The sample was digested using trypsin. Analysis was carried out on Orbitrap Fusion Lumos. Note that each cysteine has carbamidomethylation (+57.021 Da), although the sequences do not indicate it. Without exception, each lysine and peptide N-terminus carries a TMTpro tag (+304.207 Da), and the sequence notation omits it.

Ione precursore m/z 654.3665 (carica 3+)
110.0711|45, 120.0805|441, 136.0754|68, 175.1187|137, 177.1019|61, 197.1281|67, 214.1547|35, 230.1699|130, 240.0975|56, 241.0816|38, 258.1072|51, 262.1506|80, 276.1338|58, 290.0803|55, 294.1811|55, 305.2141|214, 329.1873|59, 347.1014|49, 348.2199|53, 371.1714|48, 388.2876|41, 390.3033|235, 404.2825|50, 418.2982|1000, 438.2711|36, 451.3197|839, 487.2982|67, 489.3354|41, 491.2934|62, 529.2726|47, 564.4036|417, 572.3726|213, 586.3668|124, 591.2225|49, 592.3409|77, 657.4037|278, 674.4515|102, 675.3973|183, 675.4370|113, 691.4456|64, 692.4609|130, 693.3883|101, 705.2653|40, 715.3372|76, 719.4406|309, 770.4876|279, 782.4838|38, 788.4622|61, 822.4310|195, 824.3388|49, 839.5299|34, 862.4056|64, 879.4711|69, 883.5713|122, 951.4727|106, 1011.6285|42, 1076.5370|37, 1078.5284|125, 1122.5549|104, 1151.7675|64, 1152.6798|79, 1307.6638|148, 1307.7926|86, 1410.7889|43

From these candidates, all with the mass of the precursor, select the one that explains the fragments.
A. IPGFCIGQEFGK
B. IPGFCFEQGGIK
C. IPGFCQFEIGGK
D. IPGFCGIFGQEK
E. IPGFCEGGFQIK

The answer is E.

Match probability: 99%
Explained peaks: imm. F at 120.0805; int FQ at 276.1338; int CE at 290.0803; whole tag at 305.2141; int CEG at 347.1014; a1 at 390.3033; b1 at 418.2982; y1 at 451.3197; y2 at 564.4036; b3 at 572.3726; int PGFCE at 591.2225; y3-H2O at 674.4515; y3-NH3 at 675.4370; a4 at 691.4456; y3 at 692.4609; b4 at 719.4406; y4 at 839.5299; b5 at 879.4711; b8 at 1122.5549
Likely also present: ALGEPITLFGEGPAER [z=3] - y1 at 175.1187; b2 at 489.3354; y5 at 529.2726; b4 at 675.3973; y7 at 715.3372; y8 at 862.4056; y10 at 1076.5370